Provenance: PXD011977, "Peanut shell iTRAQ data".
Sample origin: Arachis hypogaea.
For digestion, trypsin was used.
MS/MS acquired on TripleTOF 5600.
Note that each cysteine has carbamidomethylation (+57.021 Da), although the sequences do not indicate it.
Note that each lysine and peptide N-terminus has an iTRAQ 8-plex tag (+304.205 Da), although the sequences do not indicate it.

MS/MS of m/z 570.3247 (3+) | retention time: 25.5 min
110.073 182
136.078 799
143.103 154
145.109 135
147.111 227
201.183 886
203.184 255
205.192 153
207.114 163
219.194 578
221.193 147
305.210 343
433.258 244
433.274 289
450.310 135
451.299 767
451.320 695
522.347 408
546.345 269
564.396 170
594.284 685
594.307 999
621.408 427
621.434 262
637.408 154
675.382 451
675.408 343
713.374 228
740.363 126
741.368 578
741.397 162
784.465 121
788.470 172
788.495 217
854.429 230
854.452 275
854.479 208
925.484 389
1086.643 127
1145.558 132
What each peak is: y1 451.320, y2 564.396, y3 621.434, b3 594.307, b4 741.368, b5 854.452, b6 925.484, b8 1145.558, a4 713.374, imm(Y) 136.078, intact tag 305.210
Peptide call: SSDFLAYGIK (firm)
PTMs: only the fixed ones | Chemical formula: C65[13C]14H125N17[15N]2O22 | Calculated mass: 1707.9657 Da | Error: -7.8 ppm | Explained intensity: 37% | Bonds covered: 7 of 9 | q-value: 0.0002 | Residues whose order the peaks leave open: S1-D3